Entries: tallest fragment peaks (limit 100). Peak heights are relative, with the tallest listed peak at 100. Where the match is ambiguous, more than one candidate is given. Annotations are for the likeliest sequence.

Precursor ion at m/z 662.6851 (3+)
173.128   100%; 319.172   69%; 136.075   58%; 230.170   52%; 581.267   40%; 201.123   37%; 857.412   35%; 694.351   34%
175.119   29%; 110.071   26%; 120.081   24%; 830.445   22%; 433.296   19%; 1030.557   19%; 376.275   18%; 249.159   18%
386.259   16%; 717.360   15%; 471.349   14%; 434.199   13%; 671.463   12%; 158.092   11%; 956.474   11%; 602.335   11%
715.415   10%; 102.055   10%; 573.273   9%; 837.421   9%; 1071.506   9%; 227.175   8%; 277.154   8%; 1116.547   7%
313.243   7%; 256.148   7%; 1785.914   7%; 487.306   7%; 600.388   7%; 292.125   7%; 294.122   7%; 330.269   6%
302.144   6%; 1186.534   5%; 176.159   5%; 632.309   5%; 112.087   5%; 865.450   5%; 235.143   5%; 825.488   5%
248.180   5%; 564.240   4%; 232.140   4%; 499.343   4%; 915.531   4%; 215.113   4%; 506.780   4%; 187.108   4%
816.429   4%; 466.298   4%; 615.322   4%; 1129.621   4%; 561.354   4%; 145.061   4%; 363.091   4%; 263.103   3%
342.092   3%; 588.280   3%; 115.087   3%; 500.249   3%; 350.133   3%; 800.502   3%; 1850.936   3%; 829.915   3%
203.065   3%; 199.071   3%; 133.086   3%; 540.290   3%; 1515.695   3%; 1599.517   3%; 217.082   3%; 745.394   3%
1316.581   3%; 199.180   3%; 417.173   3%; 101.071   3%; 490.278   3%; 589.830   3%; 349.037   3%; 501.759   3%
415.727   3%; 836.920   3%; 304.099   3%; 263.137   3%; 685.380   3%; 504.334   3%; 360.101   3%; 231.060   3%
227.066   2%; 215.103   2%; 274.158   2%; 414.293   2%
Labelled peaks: {"y(1) +R": 175.119, "y(2) +G": 232.140, "y(3) +S": 319.172, "y(4) +D": 434.199, "y(5) +F": 581.267, "y(6) +I": 694.351, "y(7) +Y": 857.412, "y(8) +V": 956.474, "y(9) +D": 1071.506, "y(10) +D": 1186.534, "y(12)^2+ +K(tmt)E": 836.920, "y(13) +L": 1785.914, "b(2) +SL": 201.123, "b(4) +LK(tmt)": 671.463, "b(5) +E": 800.502, "b(6) +D": 915.531, "b(7) +D": 1030.557, "b(8) +V": 1129.621, "y(1)-17": 158.092, "y(2)-17": 215.113, "y(3)-17": 302.144, "y(4)-17": 417.173, "y(5)-17": 564.240, "b(7)-18^2+": 506.780, "a(2)": 173.128, "int(SG)": 145.061, "int(DV-28)": 187.108, "int(LL-28)": 199.180, "int(DS)": 203.065, "int(DV)": 215.103, "int(LL)": 227.175, "int(DD)": 231.060, "int(VY-28)": 235.143, "int(YI-28)": 249.159, "int(FD)": 263.103, "int(VY)": 263.137, "int(YI)": 277.154, "int(EDD-18)": 342.092, "int(FDS)": 350.133, "int(EDD)": 360.101, "int(LK(tmt))": 471.349, "int(K(tmt)E)": 487.306, "int(LK(tmt)E)": 600.388, "int(K(tmt)ED)": 602.335, "int(LK(tmt)ED)": 715.415, "int(K(tmt)EDD)": 717.360, "immonium E": 102.055, "immonium R-17": 112.087, "immonium F": 120.081, "immonium Y": 136.075, "cleaved tag": 230.170}
Candidate peptides:
#1 SLLK(tmt)EDDVYIFDSGR (almost certain, 99%)
PTMs: a TMT 6/10/11-plex tag on K4 | Formula: C86[13C]4H141N20[15N]O29 | Explained intensity: 73% | Bond coverage: 13 of 14 | Taxon: Nematostella vectensis | Measured neutral mass: 1985.033 Da | Residues the ladder does not order: S1-L2

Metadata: The sample originates from Nematostella vectensis. Recorded for this sample: material: decellularized mesoglea (extracellular matrix). Enzyme used for proteolysis: trypsin. The mass spectrometer was Q Exactive.